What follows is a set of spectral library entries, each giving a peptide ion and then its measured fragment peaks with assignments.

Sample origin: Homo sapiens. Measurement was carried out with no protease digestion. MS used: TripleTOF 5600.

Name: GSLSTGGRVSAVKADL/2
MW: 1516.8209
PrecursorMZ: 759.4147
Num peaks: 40
129.102 16
240.137 6 b3-H2O
446.260 7 y4
716.364 5 b8
815.447 5 b9
856.494 5
941.513 5
943.512 4
943.539 8
945.518 10 a11
945.533 7
973.492 17
973.520 13 b11
973.544 7
1044.548 8
1044.570 20
1044.586 12 a12
1044.599 11
1044.615 8
1054.572 4 b12-H2O
1072.530 14
1072.554 26
1072.586 43 b12
1089.591 9
1089.615 5
1129.591 5
1173.624 4
1200.640 4
1200.664 9 b13
1260.695 6 y13
1271.676 8
1271.718 12 b14
1271.755 5
1386.726 12 b15
1386.770 9
1499.819 5
1517.652 4
1517.709 9
1517.819 100
1517.855 61
Assignment confidence: 0.99

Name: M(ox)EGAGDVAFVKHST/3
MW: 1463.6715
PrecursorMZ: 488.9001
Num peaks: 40
110.072 8 immonium H
120.081 15 immonium F
129.102 6
185.091 5
207.095 5 y2
225.097 10 int HS
231.124 26
240.097 5
249.090 14 a2
259.074 8 b2-H2O
268.093 12
277.085 15 b2
301.114 6 int GAGD
326.147 13 y3-H2O
334.108 7 b3
344.158 24 y3
412.146 6
440.144 18
454.242 5 y4-H2O
472.253 17 y4
494.288 11
513.197 11 b6-CH4SO
565.329 11
571.322 18 y5
577.197 18 b6
612.268 11 b7-CH4SO
676.265 8 b7
683.305 6 b8-CH4SO
718.396 31 y6
789.430 22 y7
888.482 9 y8
1003.519 5 y9
1060.507 13
1188.607 31 y12
1317.666 5 y13
1327.638 6
1400.646 31
1428.657 7
1446.666 9
1464.685 100 precursor
Assignment confidence: 0.99

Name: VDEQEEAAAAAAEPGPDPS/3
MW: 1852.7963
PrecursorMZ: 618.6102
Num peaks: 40
155.081 9 int PG
201.085 7
203.102 56 y2
213.087 12 int PD
258.108 6 int EQ
270.109 20 int GPD
272.123 4 int EAA
367.162 100 int PGPD
387.152 5 int EQE
472.204 20 b4
478.192 5
543.229 6
551.249 9 y6-H2O
569.262 67 y6
698.302 8 y7
702.269 4
730.287 7 b6
769.340 5 y8
773.286 6
773.304 5
801.289 7
801.334 13 b7
829.366 6
844.332 8
854.356 6 b8-H2O
872.346 21
872.374 22 b8
915.391 5
925.391 4 b9-H2O
943.409 27 b9
943.456 4
944.396 4
1014.401 5
1014.438 36 b10
1014.465 8
1085.453 17
1085.485 9 b11
1156.468 5
1156.503 8 b12
1285.580 5 b13
Assignment confidence: 0.99

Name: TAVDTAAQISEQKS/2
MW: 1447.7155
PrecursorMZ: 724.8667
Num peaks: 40
129.103 21
145.097 40 a2
173.092 62 b2
217.082 18 int DT
234.145 28 y2
239.150 19
270.109 22 int DTA-H2O
272.161 18 b3
288.119 14 int DTA
344.193 14 y3-H2O
359.157 18 int DTAA
362.204 18 y3
369.177 15 b4-H2O
371.157 15
387.188 25 b4
442.194 17
458.226 21 int QISE
473.236 25 y4-H2O
479.260 27
487.215 17
491.246 20 y4
541.263 22 b6-H2O
559.273 23 b6
578.278 87 y5
586.292 16
600.301 14
630.311 15 b7
689.341 18
691.364 46 y6
758.372 16 b8
802.398 21 y7-NH3
819.424 37 y7
871.457 24 b9
890.460 83 y8
961.498 58 y9
1062.546 59 y10
1159.567 27 y11-H2O
1177.572 100 y11
1276.643 60 y12
1430.665 17
Assignment confidence: 0.99